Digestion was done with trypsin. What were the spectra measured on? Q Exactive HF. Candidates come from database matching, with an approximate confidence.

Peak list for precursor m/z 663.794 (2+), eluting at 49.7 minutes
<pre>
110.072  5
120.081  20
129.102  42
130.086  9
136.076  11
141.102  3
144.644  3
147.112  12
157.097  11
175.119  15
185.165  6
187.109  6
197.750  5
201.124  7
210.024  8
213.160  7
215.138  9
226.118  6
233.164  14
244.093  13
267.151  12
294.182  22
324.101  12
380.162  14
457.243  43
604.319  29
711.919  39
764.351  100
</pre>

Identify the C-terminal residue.
Lysine, K.

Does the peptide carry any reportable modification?
Yes, as follows: carbamidomethylation on C6.

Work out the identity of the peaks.
y1 +K at 147.112, y2 +F at 294.182, y3 +Y at 457.243, y4 +F at 604.319, y5 +C[+57.0215] at 764.351, b2 +GV at 157.097, y1-NH3 at 130.086, a2 at 129.102, internal DQ at 244.093, internal YC[+57.0215] at 324.101, imm. F at 120.081, imm. Y at 136.076

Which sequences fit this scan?
GVDQYC[+57.0215]FYFK (0.99)

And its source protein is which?
NADH:ubiquinone reductase (non-electrogenic) (CHLRE_19g750547v5, A0A2K3CNE3), residues 200 to 209.

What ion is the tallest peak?
At m/z 764.351: y5, corresponding to the last 5 residues (CFYFK), charge 1+.

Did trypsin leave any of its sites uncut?
No site was missed.

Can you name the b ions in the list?
b2.